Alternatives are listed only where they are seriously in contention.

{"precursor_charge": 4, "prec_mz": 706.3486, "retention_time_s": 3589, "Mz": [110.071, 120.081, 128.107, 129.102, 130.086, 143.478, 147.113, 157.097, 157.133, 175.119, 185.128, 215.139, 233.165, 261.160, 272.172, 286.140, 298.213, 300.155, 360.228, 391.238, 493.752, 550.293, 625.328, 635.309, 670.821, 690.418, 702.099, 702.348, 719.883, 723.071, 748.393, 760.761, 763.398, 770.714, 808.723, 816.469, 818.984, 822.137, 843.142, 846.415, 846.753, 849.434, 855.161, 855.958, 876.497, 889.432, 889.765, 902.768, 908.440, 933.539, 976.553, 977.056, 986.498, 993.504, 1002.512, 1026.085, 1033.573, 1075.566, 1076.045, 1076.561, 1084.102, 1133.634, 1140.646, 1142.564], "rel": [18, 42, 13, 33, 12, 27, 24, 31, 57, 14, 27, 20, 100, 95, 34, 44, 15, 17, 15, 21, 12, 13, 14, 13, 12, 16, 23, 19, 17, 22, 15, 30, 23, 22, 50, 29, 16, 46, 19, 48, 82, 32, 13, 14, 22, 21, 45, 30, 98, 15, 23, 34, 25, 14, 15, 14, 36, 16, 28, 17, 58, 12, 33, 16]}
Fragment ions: 147.113 -> y1, 391.238 -> y3, 635.309 -> y5, 748.393 -> y6, 849.434 -> y7, 986.498 -> y8, 493.752 -> y8^2+, 550.293 -> y9^2+, 719.883 -> y12^2+, 763.398 -> y13^2+, 855.958 -> y14^2+, 625.328 -> y15^3+, 770.714 -> y18^3+, 808.723 -> y19^3+, 846.415 -> y20^3+, 889.432 -> y21^3+, 908.440 -> y22^3+, 157.097 -> b2, 286.140 -> b3, 130.086 -> y1-NH3, 993.504 -> y16-NH3^2+, 129.102 -> a2, 300.155 -> internal-GEL, 110.071 -> immonium H, 120.081 -> immonium F, 846.753 -> y20^3+ M+1, 889.765 -> y21^3+ M+1
Match: VGELNC(cam)FEYK(cam)SPLEIHTIEDMIK, 0.85
Mods: carbamidomethylation on C6 and carbamidomethylation on K10; Precursor mass error: -0.5 ppm; Matched intensity: 44%; Bonds covered: 16 of 22; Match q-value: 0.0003; Taxon: Caenorhabditis elegans; Residues whose order the peaks leave open: C6-E8, P12-E14, E19-D20, M21-I22

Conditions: Origin (species): Caenorhabditis elegans. The study asks how the C. elegans dosage compensation condensin IDC is recruited to the X chromosomes and identifies SDC-3 as an adaptor binding the DPY-27 elbow. Purified recombinant condensin IDC subcomplexes and SDC-3 fragments were cross-linked with BS3 and analysed by cross-linking mass spectrometry to support cryo-EM structural modelling. Conditions of this sample: treatment: BS3 cross-linking; dose: 0.5 mM BS3; extract: in-gel trypsin digest of cross-linked bands. Protease: trypsin. What were the spectra measured on? Orbitrap Ascend.